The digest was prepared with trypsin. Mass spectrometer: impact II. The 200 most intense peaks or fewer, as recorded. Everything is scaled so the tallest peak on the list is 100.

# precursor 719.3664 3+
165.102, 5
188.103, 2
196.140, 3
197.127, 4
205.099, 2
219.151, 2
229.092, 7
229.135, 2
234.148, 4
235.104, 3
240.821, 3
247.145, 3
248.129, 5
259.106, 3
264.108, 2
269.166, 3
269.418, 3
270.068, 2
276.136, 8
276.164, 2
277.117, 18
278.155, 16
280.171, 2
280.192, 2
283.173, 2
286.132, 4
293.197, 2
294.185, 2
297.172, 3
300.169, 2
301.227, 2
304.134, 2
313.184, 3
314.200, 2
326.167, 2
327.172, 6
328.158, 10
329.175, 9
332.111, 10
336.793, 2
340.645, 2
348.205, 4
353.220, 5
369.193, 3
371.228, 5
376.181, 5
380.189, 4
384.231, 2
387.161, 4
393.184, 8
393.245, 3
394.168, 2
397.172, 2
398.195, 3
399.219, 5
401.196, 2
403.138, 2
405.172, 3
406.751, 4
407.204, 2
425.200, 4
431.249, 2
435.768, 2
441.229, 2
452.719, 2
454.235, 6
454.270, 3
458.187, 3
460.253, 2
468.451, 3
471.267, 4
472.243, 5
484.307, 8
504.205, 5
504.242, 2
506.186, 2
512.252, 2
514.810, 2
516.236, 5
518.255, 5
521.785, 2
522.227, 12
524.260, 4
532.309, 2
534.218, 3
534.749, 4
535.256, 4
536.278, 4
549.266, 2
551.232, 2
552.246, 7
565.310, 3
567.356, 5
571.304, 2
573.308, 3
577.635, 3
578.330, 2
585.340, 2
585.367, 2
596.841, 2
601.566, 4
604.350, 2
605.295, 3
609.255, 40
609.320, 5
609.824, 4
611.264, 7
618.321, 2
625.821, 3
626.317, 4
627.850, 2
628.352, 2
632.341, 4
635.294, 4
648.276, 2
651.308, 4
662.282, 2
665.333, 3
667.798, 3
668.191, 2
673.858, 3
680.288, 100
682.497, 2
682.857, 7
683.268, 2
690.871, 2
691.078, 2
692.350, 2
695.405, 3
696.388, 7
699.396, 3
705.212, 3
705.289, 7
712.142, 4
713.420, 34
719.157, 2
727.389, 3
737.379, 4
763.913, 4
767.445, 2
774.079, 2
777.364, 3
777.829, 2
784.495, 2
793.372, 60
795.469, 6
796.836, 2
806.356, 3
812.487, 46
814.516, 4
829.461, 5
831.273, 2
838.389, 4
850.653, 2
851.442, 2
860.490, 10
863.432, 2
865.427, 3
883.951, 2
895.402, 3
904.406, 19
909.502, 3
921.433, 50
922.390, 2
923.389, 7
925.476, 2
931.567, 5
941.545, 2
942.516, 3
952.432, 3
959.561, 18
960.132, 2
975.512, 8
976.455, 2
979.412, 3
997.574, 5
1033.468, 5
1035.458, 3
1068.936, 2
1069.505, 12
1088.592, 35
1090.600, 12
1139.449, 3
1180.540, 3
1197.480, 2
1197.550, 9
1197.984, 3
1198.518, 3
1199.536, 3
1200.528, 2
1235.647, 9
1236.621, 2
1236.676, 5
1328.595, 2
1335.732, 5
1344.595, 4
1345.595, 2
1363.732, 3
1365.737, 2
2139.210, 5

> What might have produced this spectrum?
IKELTQVFEFQLASEDMK
Confidence in the match: 99%
Also possible: nothing close

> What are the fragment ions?
- 219.151: internal-VF-CO
- 234.148: b_4-NH3++
- 247.145: internal-VF
- 259.106: internal-FE-H2O
- 276.136: internal-FQ
- 277.117: internal-FE
- 278.155: y_2
- 313.184: internal-QLA
- 332.111: internal-SED
- 340.645: y_6++
- 348.205: b_6-H2O++
- 353.220: b_3-H2O
- 371.228: b_3
- 393.184: y_3
- 406.751: b_7++
- 460.253: internal-FQLA
- 471.267: b_8-H2O++
- 472.243: internal-ELTQ
- 484.307: b_4
- 504.205: y_4-H2O
- 504.242: internal-QVFE
- 522.227: y_4
- 534.749: y_9++
- 552.246: internal-FEFQ
- 567.356: b_5-H2O
- 585.367: b_5
- 609.255: y_5
- 609.320: b_10-H2O++
- 609.824: b_10-H2O++ isotope
- 662.282: y_6-H2O
- 673.858: b_11-NH3++
- 680.288: y_6
- 695.405: b_6-H2O
- 696.388: b_6-NH3
- 713.420: b_6
- 777.364: y_13-H2O++
- 784.495: a_7
- 793.372: y_7
- 795.469: b_7-NH3
- 812.487: b_7
- 904.406: y_8-NH3
- 921.433: y_8
- 931.567: a_8
- 941.545: b_8-H2O
- 942.516: b_8-NH3
- 959.561: b_8
- 1088.592: b_9
- 1180.540: y_10-NH3
- 1197.550: y_10
- 1235.647: b_10
- 1335.732: a_11
- 1344.595: y_11
- 1345.595: y_11 isotope
- 1363.732: b_11

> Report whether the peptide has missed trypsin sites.
1 in total, after K2.

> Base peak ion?
m/z 680.288 is labelled y_6, which refers to the last 6 residues (ASEDMK), charge 1+.

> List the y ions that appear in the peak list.
y2, y3, y4, y5, y6, y7, y8, y9, y10 and y11.